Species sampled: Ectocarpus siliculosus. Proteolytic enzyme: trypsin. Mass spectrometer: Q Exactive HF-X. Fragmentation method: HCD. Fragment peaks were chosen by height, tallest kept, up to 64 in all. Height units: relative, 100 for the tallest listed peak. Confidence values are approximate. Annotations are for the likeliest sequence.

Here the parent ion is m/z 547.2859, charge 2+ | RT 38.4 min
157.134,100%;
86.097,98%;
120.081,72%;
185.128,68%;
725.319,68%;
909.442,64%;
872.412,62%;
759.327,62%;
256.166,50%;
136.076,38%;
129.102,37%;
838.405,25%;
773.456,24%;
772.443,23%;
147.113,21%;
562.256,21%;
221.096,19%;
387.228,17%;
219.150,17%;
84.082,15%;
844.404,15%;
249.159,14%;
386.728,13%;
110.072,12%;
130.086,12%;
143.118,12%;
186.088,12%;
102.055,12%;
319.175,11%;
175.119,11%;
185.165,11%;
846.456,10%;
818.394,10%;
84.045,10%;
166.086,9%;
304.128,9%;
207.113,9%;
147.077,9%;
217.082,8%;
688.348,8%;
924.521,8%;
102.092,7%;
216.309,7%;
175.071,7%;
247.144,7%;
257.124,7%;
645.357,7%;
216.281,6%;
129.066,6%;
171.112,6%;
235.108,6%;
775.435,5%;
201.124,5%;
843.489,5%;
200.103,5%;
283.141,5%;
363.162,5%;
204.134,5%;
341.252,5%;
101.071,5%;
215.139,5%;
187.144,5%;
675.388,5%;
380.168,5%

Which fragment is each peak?
175.119 y1 +R; 319.175 y3 +SG; 562.256 y5 +NE; 725.319 y6 +Y; 363.162 y6²⁺; 838.405 y7 +I; 909.442 y8 +A; 185.128 b2 +AI; 256.166 b3 +A; 157.134 a2; 217.082 internal-ES; 84.045 imm. E-H2O; 86.097 imm. L/I; 102.055 imm. E; 136.076 imm. Y

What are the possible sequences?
{"AIAIYNESGR": "99%"}

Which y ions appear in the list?
y1, y3, y5, y6, y7 and y8.

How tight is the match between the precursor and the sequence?
The computed m/z is 547.2855; the error is therefore +0.8 ppm.

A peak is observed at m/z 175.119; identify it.
The identity of the m/z 175.119 peak is y1: the last residue (R), charge 1+.

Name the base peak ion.
The annotation at m/z 157.134 is a2, which stands for the first 2 residues (AI), charge 1+, minus CO.